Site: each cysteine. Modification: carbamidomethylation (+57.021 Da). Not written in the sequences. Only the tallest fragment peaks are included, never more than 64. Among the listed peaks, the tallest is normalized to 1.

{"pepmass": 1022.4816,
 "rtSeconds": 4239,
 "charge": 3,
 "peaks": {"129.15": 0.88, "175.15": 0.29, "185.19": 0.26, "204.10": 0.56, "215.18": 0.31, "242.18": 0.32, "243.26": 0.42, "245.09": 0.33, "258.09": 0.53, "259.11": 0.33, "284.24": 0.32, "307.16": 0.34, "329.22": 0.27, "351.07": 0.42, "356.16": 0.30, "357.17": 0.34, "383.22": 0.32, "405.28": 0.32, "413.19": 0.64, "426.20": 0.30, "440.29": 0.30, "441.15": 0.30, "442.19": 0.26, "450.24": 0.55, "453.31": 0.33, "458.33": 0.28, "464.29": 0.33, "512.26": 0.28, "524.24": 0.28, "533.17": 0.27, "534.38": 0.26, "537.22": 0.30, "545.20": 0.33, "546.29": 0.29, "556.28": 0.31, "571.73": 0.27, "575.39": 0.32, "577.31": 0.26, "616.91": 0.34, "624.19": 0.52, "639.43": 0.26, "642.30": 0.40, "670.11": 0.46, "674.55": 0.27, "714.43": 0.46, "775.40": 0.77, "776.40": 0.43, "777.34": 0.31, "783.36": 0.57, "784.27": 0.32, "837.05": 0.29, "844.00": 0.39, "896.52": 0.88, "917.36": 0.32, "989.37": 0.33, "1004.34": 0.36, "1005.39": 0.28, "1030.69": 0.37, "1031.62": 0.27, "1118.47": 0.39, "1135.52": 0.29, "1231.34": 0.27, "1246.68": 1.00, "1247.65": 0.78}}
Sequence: KLESSEENLSSEDEELPCFQHLLFGK - 99%
Modified residues: only the fixed ones; Formula: C133H205N33O48S; Explained intensity: 28%; Bonds covered: 12 of 25; From protein: Breast cancer type 1 susceptibility protein (BRCA1, P38398); Protein's organism: Homo sapiens; Residues the ladder does not order: K1-L2, E3-S4, E7-N8, L9-L16, P17-C18, F19-Q20, G25-K26
Peak identities: y2 204.10 | y3 351.07 | y4 464.29 | y5 577.31 | y6 714.43 | y8 989.37 | y10 1246.68 | b2 242.18 | b4 458.33 | b5 545.20 | b6 674.55 | b8 917.36 | y1-H2O 129.15 | b4-H2O 440.29 | y10 isotope 1247.65

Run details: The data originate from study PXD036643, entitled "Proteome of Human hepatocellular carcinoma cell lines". The sample material stems from Homo sapiens. Conditions of this sample: run type: fraction series; strain: HCCLM3; material: cultured cells; health: hepatocellular carcinoma; medium: DMEM with 10% fetal bovine serum; extract: whole-cell lysate tryptic peptides, high-pH reversed-phase fractionated; fraction: 4. The proteins had been digested by trypsin. The mass spectrometer used was Q Exactive HF, with HCD as the fragmentation method. Low-resolution MS/MS; allow 0.5 m/z on fragment masses.